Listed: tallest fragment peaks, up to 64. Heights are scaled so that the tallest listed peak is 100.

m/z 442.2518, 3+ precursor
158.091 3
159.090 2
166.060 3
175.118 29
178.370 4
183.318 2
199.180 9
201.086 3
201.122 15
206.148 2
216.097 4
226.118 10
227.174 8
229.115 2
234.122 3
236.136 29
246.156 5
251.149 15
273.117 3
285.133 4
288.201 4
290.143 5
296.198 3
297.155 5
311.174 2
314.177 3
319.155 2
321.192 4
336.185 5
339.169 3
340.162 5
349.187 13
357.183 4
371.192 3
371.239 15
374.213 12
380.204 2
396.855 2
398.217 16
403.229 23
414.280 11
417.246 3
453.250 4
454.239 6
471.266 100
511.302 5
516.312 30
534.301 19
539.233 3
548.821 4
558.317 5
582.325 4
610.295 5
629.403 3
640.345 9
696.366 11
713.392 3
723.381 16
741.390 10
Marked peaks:
  175.118 y1 +R
  246.156 y2 +A
  374.213 y3 +Q
  471.266 y4 +P
  236.136 y4++
  251.149 b2 +LH
  398.217 b3 +F
  511.302 b4 +L
  640.345 b5 +E
  741.390 b6 +T
  158.091 y1-NH3
  357.183 y3-NH3
  454.239 y4-NH3
  380.204 b3-H2O
  723.381 b6-H2O
  713.392 a6
  226.118 int. PQ
  285.133 int. HF
  297.155 int. PQA
Peptide candidates:
  LHFLETIPQAR: 0.99
Modifications: none
Formula: C61H97N17O16
Monoisotopic mass: 1323.7299 Da
Mass error: +2.8 ppm
Intensity explained: 53%
Bonds covered: 9 of 10
Residues whose order the peaks leave open: L1-H2
Apparently also in the isolation window: DLKPQNLLIDR [z=3] - b2 229.115, y2 290.143, y3 403.229, y4 516.312, b5 582.325, b6 696.366

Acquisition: Sample species: Arabidopsis thaliana. Proteolysis was carried out with trypsin.